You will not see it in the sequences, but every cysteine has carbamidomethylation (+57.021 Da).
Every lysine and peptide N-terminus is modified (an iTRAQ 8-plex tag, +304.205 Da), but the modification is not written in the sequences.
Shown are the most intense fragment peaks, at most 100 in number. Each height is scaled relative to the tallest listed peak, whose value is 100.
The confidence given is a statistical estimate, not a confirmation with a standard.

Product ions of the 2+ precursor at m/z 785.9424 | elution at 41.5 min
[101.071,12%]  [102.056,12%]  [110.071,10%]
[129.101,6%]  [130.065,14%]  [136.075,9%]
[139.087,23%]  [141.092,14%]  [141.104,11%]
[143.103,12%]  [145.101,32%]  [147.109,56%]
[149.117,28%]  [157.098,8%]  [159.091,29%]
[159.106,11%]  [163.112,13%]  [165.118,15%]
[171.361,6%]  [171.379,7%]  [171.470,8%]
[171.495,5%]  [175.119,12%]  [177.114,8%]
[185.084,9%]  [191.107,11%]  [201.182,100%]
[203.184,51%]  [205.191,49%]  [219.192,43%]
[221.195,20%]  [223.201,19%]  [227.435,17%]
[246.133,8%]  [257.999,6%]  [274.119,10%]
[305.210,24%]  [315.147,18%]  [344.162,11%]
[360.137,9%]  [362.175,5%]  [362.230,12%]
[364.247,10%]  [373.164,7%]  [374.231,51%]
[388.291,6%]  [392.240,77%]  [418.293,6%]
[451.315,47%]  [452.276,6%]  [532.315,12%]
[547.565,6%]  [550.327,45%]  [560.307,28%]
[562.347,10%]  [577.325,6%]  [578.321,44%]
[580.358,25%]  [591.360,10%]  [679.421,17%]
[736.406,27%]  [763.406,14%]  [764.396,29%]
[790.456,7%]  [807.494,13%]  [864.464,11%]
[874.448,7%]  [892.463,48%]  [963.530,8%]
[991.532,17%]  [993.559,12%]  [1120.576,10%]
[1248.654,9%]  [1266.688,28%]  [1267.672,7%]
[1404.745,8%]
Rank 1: SWWQVEK
Est. probability: 0.99
Molecular formula: C60[13C]14H111N17[15N]2O18
Calculated mass: 1569.8765 Da
Intensity explained: 39%
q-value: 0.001
From protein: Vesicle amine transport 1 like (VAT1L, A0A452G3P6)
Organism: Capra hircus
Order not shown by the fragments: none
Peak identities:
imm Q	101.071
imm E	102.056
imm W	159.091
cleaved tag	305.210
a1	364.247
b1	392.240
y1	451.315
a2	550.327
b2-H2O	560.307
y2-H2O	562.347
b2	578.321
y2	580.358
y3	679.421
a3	736.406
b3	764.396
y4-NH3	790.456
y4	807.494
a4	864.464
b4-H2O	874.448
b4	892.463
a5	963.530
b5	991.532
y5	993.559
b6	1120.576

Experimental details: Sampled organism(s): Capra hircus. Sample details: strain: Anhui white goat; material: ovary; itraq mix: prepubertal and pubertal ovaries. Protein digestion was performed with trypsin. MS/MS acquired on Q Exactive HF.